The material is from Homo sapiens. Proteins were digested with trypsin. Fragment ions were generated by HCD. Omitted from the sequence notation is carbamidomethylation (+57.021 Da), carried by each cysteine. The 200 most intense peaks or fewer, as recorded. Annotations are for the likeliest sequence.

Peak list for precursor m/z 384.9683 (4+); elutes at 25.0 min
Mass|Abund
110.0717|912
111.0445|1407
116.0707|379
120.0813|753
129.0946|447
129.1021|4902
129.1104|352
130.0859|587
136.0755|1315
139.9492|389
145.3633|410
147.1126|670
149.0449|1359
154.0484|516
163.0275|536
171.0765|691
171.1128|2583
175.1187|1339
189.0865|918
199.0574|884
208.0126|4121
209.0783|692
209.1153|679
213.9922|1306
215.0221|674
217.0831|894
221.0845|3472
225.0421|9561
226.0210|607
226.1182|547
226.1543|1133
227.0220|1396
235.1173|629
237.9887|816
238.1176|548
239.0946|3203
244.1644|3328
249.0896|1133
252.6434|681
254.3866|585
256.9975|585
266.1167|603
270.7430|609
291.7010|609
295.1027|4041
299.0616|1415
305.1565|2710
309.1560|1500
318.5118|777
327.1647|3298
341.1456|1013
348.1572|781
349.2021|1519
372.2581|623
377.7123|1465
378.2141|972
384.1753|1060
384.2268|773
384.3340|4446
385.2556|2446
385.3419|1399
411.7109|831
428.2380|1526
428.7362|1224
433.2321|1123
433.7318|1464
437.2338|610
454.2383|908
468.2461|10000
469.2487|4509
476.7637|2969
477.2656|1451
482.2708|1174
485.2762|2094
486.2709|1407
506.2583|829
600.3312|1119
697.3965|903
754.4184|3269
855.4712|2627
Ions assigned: 129.1021 = y1-H2O, 130.0859 = y1-NH3, 147.1126 = y1, 226.1543 = y2-H2O, 244.1644 = y2, 349.2021 = y6²⁺, 372.2581 = y3, 377.7123 = y7²⁺, 378.2141 = y7²⁺ iso1, 428.2380 = y8²⁺, 428.7362 = y8²⁺ iso1, 454.2383 = int PNNK, 468.2461 = b4-NH3, 469.2487 = b4-NH3 iso1, 476.7637 = y9²⁺, 477.2656 = y9²⁺ iso1, 485.2762 = b4, 697.3965 = y6, 754.4184 = y7, 855.4712 = y8
Call: KIENVPTGPNNKPK isolated at M+1, probability 90%
Modified residues: none | Stretches of unproven order: K1-N4, P9-N11